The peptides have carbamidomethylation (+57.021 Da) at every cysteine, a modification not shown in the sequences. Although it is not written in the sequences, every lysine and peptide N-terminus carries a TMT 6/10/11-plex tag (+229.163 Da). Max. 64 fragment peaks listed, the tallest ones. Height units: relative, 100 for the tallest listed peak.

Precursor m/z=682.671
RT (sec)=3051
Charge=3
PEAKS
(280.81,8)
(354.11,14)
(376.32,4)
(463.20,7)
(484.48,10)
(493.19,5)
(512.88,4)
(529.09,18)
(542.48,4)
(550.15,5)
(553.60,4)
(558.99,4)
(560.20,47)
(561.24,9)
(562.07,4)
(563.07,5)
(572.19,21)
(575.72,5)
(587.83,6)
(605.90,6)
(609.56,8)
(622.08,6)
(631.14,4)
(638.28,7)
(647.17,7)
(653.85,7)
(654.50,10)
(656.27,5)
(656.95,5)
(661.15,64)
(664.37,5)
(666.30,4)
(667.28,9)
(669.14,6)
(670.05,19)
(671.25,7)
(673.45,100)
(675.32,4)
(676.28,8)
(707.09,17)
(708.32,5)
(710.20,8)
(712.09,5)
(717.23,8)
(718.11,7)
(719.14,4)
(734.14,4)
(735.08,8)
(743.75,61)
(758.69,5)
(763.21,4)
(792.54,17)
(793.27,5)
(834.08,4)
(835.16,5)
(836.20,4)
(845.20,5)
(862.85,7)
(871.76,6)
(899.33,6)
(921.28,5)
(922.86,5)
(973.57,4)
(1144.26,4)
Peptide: FEGGNTCQSEFPSK
Confidence: confident
Formula: C83[13C]8H138N20[15N]2O29S
Theoretical neutral mass: 2044.9930 Da
Cleavages seen: 5 of 13
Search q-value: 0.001
Protein: PHD finger protein 3 (Phf3, B2RQG2)
Location: 1749-1762
Organism: Mus musculus
Observed mass: 2044.991 Da
Order taken from the database: F1-G3, G4-N5, T6-E10, S13-K14
Annotated peaks:
  280.81 y3++
  354.11 y4++
  463.20 y2
  560.20 y3
  561.24 y3 isotope
  563.07 b3
  656.95 y9++
  661.15 b10-H2O++
  670.05 b10++
  707.09 y4
  717.23 b5-NH3
  734.14 b5
  743.75 b11++
  792.54 b12++

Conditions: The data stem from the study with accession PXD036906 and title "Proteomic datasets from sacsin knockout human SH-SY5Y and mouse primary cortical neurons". Sample: Mus musculus. The proteins underwent trypsin digestion. MS2 fragmentation method: CID. MS2 resolution: low (0.5 m/z tolerance).